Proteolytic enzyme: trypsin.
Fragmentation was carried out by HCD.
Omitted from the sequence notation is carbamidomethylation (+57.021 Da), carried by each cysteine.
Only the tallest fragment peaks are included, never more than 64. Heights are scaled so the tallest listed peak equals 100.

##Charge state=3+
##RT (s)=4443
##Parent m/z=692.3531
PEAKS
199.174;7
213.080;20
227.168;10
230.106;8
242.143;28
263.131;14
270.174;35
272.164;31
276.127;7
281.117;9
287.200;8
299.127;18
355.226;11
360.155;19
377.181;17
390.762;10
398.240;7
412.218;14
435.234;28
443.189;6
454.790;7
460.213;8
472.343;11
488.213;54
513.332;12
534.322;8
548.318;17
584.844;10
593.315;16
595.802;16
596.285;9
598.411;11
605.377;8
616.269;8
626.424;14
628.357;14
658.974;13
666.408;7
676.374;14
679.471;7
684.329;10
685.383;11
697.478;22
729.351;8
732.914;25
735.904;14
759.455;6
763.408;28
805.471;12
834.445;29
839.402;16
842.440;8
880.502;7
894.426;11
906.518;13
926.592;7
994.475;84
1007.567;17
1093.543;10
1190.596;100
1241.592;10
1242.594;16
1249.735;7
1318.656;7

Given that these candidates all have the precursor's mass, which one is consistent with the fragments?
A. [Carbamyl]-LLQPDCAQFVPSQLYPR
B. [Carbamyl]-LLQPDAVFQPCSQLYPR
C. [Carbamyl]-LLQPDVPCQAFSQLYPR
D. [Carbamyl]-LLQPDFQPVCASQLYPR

The peptide is [Carbamyl]-LLQPDFQPVCASQLYPR (D). b and y ions matched to peaks: 6 for A, 6 for B, 6 for C and 13 for D.

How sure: 0.99
Interpreted peaks:
  360.155 internal-PDF
  398.240 b3+
  435.234 y3+
  488.213 internal-QPDF
  548.318 y4+
  595.802 y10++
  676.374 y5+
  763.408 y6+
  834.445 y7+
  839.402 y14++
  894.426 y15-H2O++
  994.475 y8+
  1093.543 y9+
  1190.596 y10+
  1241.592 b10+
  1318.656 y11+